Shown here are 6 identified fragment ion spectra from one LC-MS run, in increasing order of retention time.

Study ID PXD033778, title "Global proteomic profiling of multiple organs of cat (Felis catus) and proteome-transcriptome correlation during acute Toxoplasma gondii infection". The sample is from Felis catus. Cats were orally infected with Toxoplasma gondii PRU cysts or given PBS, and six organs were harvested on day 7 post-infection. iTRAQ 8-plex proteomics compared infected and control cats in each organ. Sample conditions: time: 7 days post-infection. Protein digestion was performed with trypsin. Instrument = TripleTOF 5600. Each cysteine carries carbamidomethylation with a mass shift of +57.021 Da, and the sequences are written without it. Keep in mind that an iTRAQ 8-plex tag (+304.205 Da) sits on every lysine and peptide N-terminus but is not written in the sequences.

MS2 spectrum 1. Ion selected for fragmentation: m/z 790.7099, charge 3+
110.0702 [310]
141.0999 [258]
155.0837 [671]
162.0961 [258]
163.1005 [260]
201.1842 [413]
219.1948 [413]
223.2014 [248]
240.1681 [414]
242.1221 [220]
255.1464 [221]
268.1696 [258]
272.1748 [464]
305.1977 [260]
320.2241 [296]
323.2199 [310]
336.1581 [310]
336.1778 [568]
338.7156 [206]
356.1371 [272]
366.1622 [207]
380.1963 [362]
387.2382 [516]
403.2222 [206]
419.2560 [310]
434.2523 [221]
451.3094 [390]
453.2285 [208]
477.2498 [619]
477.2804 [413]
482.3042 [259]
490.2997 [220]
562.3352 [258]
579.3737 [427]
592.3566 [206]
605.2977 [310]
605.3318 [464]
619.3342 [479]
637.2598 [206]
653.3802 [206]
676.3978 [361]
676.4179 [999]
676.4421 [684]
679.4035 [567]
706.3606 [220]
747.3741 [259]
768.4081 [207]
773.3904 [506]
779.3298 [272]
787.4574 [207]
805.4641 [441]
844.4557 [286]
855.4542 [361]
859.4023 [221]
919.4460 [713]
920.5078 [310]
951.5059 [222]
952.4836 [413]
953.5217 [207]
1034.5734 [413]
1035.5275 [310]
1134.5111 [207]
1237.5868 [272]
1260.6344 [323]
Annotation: 272.1748 [y2+ +PR], 482.3042 [y4+ +PL], 579.3737 [y5+ +P], 676.4179 [y6+ +P], 338.7156 [y6++], 805.4641 [y7+ +E], 920.5078 [y8+ +D], 1035.5275 [y9+ +D], 1237.5868 [y11+ +SD], 605.3318 [b3+ +GDQ], 844.4557 [b6+ +PAA], 255.1464 [y2-NH3+], 562.3352 [y5-NH3+], 787.4574 [y7-H2O+]
Best candidate: GDQPAASSDSDDDEPPPLPR
Conf.: fairly confident, 90%
Other contenders: -

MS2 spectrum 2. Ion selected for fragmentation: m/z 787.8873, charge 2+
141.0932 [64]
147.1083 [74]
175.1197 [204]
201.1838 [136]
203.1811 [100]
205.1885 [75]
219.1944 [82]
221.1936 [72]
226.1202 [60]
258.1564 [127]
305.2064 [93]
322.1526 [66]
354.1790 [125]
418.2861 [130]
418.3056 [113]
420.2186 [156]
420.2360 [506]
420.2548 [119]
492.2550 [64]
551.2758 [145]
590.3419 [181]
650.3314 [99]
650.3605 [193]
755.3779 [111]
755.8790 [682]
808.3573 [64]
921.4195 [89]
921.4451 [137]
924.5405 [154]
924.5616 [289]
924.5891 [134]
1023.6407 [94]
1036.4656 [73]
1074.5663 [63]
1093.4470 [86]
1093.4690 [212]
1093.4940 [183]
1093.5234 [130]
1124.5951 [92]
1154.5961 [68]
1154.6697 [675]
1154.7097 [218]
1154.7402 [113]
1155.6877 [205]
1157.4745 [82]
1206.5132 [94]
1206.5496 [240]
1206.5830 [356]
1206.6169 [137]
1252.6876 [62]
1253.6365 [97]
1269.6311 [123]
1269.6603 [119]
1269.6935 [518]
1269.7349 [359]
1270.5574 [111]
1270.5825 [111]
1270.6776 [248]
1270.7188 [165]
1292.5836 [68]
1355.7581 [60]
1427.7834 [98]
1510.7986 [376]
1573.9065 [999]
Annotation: 175.1197 [y1+ +R], 322.1526 [y2+ +M[Oxidation]], 1157.4745 [y9+], 590.3419 [b3+ +LGD], 1124.5951 [b7+], 1253.6365 [b8+ +E], 258.1564 [y2-CH4SO+], 1036.4656 [y8-CH4SO+]
Best candidate: LGDLYEEEM[Oxidation]R
Conf.: fairly confident, 90%
Other contenders: -

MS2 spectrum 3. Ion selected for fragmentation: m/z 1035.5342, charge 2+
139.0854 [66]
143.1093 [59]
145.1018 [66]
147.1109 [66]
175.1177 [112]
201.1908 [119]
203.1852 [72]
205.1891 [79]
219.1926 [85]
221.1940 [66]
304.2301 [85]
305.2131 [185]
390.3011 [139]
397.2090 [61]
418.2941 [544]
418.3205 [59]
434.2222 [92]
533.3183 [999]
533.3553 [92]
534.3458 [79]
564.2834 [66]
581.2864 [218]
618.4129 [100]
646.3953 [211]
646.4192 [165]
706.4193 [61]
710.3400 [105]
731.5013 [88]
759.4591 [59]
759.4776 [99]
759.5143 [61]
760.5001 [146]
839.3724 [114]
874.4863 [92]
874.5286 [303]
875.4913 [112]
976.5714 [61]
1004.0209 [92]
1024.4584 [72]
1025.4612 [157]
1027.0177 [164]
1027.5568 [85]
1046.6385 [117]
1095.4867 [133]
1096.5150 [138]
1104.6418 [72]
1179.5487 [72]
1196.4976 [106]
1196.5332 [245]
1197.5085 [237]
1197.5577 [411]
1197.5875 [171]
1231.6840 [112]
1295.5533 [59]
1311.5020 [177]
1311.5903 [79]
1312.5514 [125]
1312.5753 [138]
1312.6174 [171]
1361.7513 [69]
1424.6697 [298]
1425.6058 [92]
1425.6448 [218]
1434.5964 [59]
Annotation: 175.1177 [y1+ +R], 434.2222 [y4+ +GAM], 581.2864 [y5+ +F], 710.3400 [y6+ +E], 839.3724 [y7+ +E], 1024.4584 [y9+ +GQ], 1095.4867 [y10+ +A], 1196.5332 [y11+ +T], 1424.6697 [y13+ +LD], 418.2941 [b1+ +L], 533.3183 [b2+ +D], 646.4192 [b3+ +I], 759.4776 [b4+ +L], 874.5286 [b5+ +D], 1231.6840 [b9+], 390.3011 [a1+], 618.4129 [a3+], 731.5013 [a4+], 1027.0177 [prec-NH3++], 305.2131 [tag ion]
Best candidate: LDILDTAGQEEFGAMR
Conf.: confident, 99%
Other contenders: -

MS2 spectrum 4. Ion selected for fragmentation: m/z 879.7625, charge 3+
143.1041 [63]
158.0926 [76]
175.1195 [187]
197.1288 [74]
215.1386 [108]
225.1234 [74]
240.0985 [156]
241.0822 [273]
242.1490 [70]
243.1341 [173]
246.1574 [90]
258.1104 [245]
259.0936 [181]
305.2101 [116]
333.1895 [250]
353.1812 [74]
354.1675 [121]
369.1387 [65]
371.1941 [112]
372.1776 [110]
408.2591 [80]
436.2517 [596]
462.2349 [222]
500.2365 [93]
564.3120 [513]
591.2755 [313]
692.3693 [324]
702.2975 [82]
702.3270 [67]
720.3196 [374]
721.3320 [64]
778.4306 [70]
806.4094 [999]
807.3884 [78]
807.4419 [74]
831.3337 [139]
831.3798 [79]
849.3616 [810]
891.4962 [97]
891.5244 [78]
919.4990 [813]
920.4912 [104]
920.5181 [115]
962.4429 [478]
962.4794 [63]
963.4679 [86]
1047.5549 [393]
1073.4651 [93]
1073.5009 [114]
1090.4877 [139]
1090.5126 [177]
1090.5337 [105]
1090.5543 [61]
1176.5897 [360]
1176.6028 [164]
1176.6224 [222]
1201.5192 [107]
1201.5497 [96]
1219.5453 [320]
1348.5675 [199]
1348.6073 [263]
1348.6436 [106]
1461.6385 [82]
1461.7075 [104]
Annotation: 175.1195 [y1+ +R], 246.1574 [y2+ +A], 333.1895 [y3+ +S], 462.2349 [y4+ +E], 591.2755 [y5+ +E], 720.3196 [y6+ +E], 849.3616 [y7+ +E], 962.4429 [y8+ +L], 1090.5126 [y9+ +Q], 1219.5453 [y10+ +E], 436.2517 [b1+ +M], 564.3120 [b2+ +Q], 692.3693 [b3+ +Q], 806.4094 [b4+ +N], 919.4990 [b5+ +I], 1047.5549 [b6+ +Q], 1176.6028 [b7+ +E], 158.0926 [y1-NH3+], 702.2975 [y6-H2O+], 1073.4651 [y9-NH3+], 1201.5192 [y10-H2O+], 408.2591 [a1+], 215.1386 [internal EL-CO], 225.1234 [internal EL-H2O], 240.0985 [internal QE-H2O], 241.0822 [internal EE-H2O], 242.1490 [internal IQ], 243.1341 [internal EL], 258.1104 [internal QE], 259.0936 [internal EE], 353.1812 [internal IQE-H2O], 354.1675 [internal ELE-H2O], 371.1941 [internal IQE], 372.1776 [internal ELE], 500.2365 [internal QELE]
Best candidate: MQQNIQELEEQLEEEESAR
Conf.: confident, 99%
Other contenders: -

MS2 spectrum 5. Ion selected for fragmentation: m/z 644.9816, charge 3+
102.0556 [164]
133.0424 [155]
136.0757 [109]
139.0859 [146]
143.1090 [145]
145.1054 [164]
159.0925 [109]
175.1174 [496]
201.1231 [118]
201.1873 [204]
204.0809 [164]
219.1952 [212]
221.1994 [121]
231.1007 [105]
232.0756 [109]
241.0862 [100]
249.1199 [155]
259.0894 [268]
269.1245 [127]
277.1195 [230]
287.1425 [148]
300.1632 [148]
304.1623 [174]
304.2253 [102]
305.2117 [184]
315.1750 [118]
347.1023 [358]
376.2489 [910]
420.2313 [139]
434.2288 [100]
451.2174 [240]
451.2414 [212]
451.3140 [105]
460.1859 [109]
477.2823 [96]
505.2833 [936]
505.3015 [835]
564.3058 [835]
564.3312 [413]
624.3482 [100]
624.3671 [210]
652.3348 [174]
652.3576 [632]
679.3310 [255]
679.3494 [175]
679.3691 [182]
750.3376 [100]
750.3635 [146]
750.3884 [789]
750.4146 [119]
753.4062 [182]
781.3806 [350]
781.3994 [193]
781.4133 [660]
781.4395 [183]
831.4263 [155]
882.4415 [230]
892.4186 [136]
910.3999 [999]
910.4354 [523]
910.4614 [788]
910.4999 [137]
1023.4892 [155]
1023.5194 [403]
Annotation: 175.1174 [y1+ +R], 304.1623 [y2+ +E], 564.3058 [y4+ +LF], 679.3494 [y5+ +D], 750.3884 [y6+ +A], 910.3999 [y7+ +C], 1023.4892 [y8+ +L], 376.2489 [b1+ +A], 505.2833 [b2+ +E], 652.3576 [b3+ +F], 781.3994 [b4+ +E], 910.4354 [b5+ +E], 1023.5194 [b6+ +L], 892.4186 [b5-H2O+], 624.3671 [a3+], 753.4062 [a4+], 882.4415 [a5+], 204.0809 [internal CA-CO], 232.0756 [internal CA], 249.1199 [internal EF-CO], 259.0894 [internal EE], 277.1195 [internal EF], 347.1023 [internal CAD], 460.1859 [internal LCAD], 102.0556 [imm. E], 133.0424 [imm. C(cam)], 305.2117 [tag ion]
Best candidate: AEFEELCADLFER
Conf.: confident, 99%
Other contenders: -

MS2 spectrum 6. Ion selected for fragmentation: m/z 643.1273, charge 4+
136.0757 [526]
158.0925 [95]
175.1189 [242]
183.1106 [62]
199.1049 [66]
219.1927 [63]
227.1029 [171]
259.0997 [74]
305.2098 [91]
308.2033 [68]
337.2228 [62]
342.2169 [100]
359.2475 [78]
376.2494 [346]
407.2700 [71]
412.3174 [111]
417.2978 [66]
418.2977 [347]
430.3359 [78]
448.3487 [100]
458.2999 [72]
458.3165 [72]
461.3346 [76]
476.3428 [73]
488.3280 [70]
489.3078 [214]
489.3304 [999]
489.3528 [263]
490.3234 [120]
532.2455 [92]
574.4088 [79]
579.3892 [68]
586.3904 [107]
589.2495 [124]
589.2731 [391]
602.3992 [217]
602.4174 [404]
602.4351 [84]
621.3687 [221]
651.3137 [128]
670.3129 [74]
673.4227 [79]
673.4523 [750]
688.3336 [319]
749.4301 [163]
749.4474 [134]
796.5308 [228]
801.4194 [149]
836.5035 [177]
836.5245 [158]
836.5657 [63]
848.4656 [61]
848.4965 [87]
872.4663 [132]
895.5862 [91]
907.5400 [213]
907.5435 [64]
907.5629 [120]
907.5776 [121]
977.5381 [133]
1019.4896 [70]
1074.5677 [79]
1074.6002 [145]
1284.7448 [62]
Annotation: 175.1189 [y1+ +R], 458.3165 [y4+ +VAL], 621.3687 [y5+ +Y], 749.4301 [y6+ +Q], 848.4965 [y7+ +V], 977.5381 [y8+ +E], 1074.6002 [y9+ +P], 418.2977 [b1+ +L], 489.3304 [b2+ +A], 586.3904 [b3+ +P], 796.5308 [b5+ +PL], 895.5862 [b6+ +V], 158.0925 [y1-NH3+], 342.2169 [y3-NH3+], 461.3346 [a2+], 136.0757 [imm. Y], 305.2098 [tag ion]
Best candidate: LAPPLVTLLSGEPEVQYVALR
Conf.: confident, 99%
Other contenders: -